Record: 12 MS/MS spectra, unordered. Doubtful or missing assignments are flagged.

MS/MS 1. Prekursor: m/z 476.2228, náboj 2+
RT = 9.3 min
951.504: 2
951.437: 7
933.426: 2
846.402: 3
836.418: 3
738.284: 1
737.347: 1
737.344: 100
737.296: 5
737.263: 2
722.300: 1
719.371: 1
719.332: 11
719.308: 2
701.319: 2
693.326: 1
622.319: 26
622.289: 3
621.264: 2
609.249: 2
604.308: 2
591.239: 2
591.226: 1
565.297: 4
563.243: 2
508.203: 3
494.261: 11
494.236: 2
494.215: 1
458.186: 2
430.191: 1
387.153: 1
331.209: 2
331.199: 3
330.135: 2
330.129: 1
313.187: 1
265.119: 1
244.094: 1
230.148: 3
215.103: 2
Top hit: DVDAAYT[Dehydrated]SK, probability 20%; DVDAAYTS[Dehydrated]K, probability 15%
Peak identities (first sequence):
ion	m/z
b2	215.103
b3	330.129
y6-H2O	604.308
y6	622.319
y7-H2O	719.332
y7	737.347
y8	836.418
prec	951.437

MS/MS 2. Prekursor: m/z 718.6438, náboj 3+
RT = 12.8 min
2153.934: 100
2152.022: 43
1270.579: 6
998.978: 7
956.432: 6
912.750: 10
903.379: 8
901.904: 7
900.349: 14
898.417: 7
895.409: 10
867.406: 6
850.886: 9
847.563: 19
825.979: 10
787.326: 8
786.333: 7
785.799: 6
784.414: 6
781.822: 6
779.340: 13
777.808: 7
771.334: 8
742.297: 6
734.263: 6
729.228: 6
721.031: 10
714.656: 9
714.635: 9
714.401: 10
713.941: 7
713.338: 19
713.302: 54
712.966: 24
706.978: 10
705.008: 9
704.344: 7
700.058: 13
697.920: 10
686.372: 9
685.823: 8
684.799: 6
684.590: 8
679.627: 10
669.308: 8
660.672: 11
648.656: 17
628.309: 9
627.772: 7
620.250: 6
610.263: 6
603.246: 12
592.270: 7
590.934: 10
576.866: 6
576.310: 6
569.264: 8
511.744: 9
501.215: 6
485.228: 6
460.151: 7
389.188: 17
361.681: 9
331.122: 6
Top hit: GFHIHQFGDNTNGC[Carbamidomethyl]TSAGPH, probability 75%
Peak identities:
ion	m/z
y10++	501.215
y6	569.264
b12++	684.799
prec-NH3+++	712.966
prec-NH3+++ isotope	713.302
y15++	781.822
y8	786.333
y9	900.349

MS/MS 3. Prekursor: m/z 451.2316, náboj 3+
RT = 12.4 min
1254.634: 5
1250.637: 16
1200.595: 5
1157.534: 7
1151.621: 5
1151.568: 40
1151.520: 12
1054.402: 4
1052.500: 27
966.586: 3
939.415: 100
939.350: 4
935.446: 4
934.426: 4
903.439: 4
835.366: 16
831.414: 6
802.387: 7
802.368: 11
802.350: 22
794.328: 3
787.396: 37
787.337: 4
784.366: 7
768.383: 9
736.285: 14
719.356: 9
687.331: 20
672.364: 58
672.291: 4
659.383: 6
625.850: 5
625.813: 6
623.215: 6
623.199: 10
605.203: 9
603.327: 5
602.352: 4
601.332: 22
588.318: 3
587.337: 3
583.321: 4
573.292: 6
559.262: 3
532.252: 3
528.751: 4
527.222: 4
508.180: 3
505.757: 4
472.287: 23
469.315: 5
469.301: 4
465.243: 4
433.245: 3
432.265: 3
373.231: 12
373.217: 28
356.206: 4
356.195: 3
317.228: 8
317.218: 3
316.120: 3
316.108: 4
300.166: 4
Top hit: TVVIHDGT[Dehydrated]DDLGK, probability 30%; TVVIHDGTD[Dehydrated]DLGK, probability 25%; TVVIHDGTDD[Dehydrated]LGK, probability 25%
Peak identities (first sequence):
ion	m/z
y3	317.218
int. VIHD	465.243
y7	687.331
y8	802.350
y9	939.415
y10	1052.500
y11	1151.568
y12	1250.637

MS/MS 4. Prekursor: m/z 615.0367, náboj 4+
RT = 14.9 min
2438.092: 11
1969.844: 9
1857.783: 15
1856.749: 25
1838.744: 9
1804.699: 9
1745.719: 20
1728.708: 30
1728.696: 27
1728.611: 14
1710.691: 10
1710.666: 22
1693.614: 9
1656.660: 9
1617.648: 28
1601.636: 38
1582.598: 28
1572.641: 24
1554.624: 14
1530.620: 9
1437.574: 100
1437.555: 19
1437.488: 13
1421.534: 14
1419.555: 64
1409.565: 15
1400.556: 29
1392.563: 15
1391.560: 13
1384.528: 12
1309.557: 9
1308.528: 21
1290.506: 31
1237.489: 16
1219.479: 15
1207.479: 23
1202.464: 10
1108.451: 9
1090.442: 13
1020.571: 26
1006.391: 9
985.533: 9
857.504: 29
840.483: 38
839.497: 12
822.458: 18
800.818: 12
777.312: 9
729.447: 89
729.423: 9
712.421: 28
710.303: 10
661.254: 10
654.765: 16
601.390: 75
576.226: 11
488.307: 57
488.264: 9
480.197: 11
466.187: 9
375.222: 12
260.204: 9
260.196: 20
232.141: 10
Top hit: LSSSLQIKPC[Carbamidomethyl]SQASMEKASM[Oxidation]EE, probability 30%
Peak identities:
ion	m/z
b5	488.264
y6	710.303
b7	729.423
y14++	800.818
b8-H2O	839.497
b8-NH3	840.483
b8	857.504
y14-H2O	1582.598
y15-H2O	1710.691
y15	1728.708
y17	1969.844

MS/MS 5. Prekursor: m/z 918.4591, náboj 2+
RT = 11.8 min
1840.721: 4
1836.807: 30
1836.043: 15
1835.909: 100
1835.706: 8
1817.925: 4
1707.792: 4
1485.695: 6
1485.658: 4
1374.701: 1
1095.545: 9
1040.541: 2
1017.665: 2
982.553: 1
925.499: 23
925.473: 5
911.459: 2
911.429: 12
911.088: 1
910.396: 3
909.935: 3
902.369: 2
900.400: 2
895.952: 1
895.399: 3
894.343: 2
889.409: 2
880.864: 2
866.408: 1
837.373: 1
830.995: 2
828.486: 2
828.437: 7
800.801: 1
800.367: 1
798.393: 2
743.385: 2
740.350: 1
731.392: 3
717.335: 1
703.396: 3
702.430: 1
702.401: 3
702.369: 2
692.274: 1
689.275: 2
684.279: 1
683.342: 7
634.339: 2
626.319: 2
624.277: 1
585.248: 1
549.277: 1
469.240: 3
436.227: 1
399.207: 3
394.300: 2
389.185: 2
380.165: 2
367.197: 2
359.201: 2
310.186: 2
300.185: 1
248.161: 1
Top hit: [Carbamidomethyl]-APTAADVNNPPPPTSTTK, probability 40%
Peak identities:
ion	m/z
y2	248.161
b5	469.240
y6	634.339
b7	683.342
y7	731.392
y8	828.437
prec-NH3++	909.935
b9	911.429
y9	925.499
prec	1835.909

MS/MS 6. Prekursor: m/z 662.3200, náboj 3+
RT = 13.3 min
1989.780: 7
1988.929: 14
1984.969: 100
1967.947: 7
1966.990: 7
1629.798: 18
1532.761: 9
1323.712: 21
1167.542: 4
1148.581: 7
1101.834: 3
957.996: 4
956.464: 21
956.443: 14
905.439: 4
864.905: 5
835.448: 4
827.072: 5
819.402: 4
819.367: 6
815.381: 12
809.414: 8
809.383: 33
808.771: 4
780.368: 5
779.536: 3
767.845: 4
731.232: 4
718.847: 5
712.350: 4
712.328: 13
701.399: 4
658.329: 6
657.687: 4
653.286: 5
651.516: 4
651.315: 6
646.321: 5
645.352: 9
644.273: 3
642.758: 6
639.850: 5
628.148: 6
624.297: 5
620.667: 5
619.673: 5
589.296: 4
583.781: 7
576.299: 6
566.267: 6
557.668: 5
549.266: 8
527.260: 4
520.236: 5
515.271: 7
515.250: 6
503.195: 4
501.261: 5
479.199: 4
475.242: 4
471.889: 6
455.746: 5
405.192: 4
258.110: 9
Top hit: AGEVTSHHPLFPYSSEAR, probability 90%
Mods: none
Peak identities:
ion	m/z
b3	258.110
y7++	405.192
b10++	515.250
y5	549.266
y6	712.328
y12-NH3++	712.350
b13++	718.847
y7	809.383
b8	819.367
y8	956.443
y10-H2O	1148.581

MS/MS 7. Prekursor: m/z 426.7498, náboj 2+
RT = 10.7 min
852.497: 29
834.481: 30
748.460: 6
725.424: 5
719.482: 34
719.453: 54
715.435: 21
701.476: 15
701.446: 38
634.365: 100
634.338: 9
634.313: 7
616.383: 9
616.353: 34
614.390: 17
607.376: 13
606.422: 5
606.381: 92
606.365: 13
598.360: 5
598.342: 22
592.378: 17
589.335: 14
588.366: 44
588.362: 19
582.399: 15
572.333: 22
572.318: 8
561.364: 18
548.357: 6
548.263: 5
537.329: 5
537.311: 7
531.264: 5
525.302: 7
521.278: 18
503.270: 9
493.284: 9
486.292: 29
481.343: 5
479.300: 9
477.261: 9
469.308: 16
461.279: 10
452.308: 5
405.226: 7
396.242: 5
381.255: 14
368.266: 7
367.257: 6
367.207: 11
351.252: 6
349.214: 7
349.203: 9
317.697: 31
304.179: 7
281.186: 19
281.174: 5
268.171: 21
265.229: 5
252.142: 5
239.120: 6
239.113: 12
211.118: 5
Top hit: HTKPGLLS, probability 98%
Mods: none
Peak identities:
ion	m/z
a2	211.118
b2	239.113
b5-H2O++	252.142
b3-H2O	349.203
y7-H2O++	349.214
b3	367.207
y5	486.292
a5	493.284
b5-H2O	503.270
b5	521.278
y6	614.390
b6-H2O	616.353
b6	634.365
y7	715.435
prec	852.497

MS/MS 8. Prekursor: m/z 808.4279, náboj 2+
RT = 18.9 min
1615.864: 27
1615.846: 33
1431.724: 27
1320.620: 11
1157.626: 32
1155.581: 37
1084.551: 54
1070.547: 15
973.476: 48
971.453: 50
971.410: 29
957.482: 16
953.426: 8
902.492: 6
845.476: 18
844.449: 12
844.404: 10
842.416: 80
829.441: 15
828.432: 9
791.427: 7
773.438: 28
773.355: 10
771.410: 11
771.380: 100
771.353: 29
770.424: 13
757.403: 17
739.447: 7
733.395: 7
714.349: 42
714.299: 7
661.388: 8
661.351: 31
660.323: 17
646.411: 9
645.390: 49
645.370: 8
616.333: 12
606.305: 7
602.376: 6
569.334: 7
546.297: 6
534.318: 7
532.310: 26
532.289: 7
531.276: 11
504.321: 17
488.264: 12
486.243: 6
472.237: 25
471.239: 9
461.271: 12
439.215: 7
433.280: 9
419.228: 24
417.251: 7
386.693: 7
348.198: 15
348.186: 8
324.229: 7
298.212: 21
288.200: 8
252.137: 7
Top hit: AFE[Dehydrated]VERQELLASNK, probability 20%; AFEVE[Dehydrated]RQELLASNK, probability 20%
Peak identities (first sequence):
ion	m/z
int. LLA	298.212
y3	348.186
y4	419.228
y5	532.310
y6	645.390
b6	714.349
y7-NH3	757.403
b7	842.416
y8	902.492
b8	971.453
b9	1084.551
prec	1615.846

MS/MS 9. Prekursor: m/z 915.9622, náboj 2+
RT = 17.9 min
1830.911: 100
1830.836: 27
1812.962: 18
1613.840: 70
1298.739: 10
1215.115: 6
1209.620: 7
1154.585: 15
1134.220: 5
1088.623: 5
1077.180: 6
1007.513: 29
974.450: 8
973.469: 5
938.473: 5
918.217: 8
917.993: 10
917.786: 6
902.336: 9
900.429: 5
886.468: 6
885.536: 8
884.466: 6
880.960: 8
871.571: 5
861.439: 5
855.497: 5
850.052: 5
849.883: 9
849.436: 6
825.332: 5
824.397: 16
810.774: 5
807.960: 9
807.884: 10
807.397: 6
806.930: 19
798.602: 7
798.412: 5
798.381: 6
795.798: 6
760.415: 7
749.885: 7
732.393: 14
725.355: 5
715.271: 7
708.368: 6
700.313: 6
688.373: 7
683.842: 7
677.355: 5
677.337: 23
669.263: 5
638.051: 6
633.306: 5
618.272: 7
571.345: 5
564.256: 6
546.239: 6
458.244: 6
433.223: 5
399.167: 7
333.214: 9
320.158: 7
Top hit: AM[Oxidation]PTFLFFQNGEVVSK, probability 85%
Mods: oxidation on M2
Peak identities:
ion	m/z
y3	333.214
b4-H2O	399.167
b5-H2O	546.239
b5	564.256
b6	677.337
y7	732.393
y13-NH3++	749.885
y14-NH3++	798.412
y14++	806.930
b7	824.397
y9	1007.513
y10	1154.585
prec	1830.911

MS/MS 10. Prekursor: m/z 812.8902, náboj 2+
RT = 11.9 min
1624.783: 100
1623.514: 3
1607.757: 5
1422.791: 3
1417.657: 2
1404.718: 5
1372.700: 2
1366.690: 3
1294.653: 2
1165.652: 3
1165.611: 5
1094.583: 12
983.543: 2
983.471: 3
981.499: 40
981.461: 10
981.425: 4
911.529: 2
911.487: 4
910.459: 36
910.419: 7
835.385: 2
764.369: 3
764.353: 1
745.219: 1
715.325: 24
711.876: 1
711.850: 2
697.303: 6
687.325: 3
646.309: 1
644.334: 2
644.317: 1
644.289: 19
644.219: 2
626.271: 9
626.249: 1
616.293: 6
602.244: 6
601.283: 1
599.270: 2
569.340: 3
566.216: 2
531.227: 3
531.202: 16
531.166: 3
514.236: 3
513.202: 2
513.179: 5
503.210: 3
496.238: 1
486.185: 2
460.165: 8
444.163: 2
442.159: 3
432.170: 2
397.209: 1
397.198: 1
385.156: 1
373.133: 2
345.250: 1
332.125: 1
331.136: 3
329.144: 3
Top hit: SDQEAIAPEDSHVVK, probability 99%
Mods: none
Peak identities:
ion	m/z
int. QEA	329.144
y3	345.250
int. DQE	373.133
a4	432.170
b4-H2O	442.159
b4	460.165
a5	503.210
b5-H2O	513.202
b5	531.202
int. PEDSH	566.216
y5	569.340
a6	616.293
b6-H2O	626.271
b6	644.289
b7-H2O	697.303
b7	715.325
y8	910.459
y9	981.499
y10	1094.583
y11	1165.611
y12	1294.653
y13-H2O	1404.718
prec	1624.783

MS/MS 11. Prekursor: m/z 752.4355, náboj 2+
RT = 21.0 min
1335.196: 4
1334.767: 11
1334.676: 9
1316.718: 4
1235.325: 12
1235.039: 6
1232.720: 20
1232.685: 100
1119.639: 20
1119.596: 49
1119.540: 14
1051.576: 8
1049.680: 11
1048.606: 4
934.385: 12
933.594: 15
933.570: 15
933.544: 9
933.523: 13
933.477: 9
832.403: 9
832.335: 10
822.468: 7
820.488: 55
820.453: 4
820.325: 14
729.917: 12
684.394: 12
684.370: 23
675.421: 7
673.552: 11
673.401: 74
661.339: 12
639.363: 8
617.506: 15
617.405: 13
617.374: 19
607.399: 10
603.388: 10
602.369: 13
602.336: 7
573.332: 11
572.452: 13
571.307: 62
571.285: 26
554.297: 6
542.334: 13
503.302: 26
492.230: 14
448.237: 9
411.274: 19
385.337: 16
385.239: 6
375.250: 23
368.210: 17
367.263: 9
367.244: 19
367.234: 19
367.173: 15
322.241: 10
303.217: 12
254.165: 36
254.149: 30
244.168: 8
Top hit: [Carbamidomethyl]-ITLADLFAVQSIR, probability 75%
Peak identities:
ion	m/z
a2	244.168
b2-H2O	254.149
b3-H2O	367.234
b3	385.239
y4	503.302
b5	571.307
y5	602.369
y6	673.401
b6	684.394
y7	820.453
y8	933.544
y10	1119.596
y11	1232.685
y12-NH3	1316.718

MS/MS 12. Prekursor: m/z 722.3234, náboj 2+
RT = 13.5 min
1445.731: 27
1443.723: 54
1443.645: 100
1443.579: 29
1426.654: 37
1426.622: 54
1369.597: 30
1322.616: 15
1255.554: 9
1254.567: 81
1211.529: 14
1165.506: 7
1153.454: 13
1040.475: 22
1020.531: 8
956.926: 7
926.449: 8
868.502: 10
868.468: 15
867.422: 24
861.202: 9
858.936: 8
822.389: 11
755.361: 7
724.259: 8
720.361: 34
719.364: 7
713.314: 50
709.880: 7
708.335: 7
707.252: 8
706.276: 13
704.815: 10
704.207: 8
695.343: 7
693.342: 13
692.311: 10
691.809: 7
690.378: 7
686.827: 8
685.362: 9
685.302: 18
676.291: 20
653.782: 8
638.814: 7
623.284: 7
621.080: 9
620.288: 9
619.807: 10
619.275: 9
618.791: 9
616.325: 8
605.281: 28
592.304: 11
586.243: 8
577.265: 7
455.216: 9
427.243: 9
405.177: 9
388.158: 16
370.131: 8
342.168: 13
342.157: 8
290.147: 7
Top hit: GFHIHQFGDNTNG, probability 99%
Mods: none
Peak identities:
ion	m/z
b3	342.157
y4	405.177
b10++	577.265
b5	592.304
b11-H2O++	618.791
b11-NH3++	619.275
y11++	620.288
b12-NH3++	676.291
y12-NH3++	685.302
y7-H2O	706.276
y7-NH3	707.252
prec-H2O++	713.314
b6	720.361
b7	867.422
b11	1254.567
y12-NH3	1369.597
prec	1443.645

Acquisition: Protein digestion was performed with trypsin. Instrument and fragmentation method: autoflex, CID.